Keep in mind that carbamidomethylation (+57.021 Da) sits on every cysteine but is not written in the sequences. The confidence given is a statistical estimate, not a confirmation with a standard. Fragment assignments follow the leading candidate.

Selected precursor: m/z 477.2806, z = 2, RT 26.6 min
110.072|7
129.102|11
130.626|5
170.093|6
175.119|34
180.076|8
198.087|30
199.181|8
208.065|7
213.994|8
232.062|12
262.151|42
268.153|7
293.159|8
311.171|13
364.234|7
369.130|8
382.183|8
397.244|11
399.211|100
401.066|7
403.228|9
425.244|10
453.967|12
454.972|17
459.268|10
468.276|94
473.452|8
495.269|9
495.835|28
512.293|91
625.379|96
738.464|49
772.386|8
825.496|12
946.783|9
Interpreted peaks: 175.119 = y1 +R, 262.151 = y2 +S, 399.211 = y3 +H, 512.293 = y4 +I, 625.379 = y5 +L, 738.464 = y6 +I, 825.496 = y7 +S, 382.183 = y3-NH3, 495.269 = y4-NH3, 198.087 = b2-H2O, 311.171 = b3-H2O, 425.244 = b4-NH3, 468.276 = parent-H2O^2, 364.234 = int. LIH, 110.072 = imm H
Top hit: QSILIHSR
How sure: near certain
Modified residues: none | Explained intensity: 74% | Backbone bonds with an ion: 7 of 7 | Protein match: Chaperonin-containing T-complex member BBS12 (BBS12, Q6ZW61) | Residues: 228-235 | Organism: Homo sapiens | Precursor neutral mass: 952.547 Da | Residues the ladder does not order: none

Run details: The sample was prepared from Homo sapiens. Enzyme used for proteolysis: trypsin. Fragmentation technique: HCD.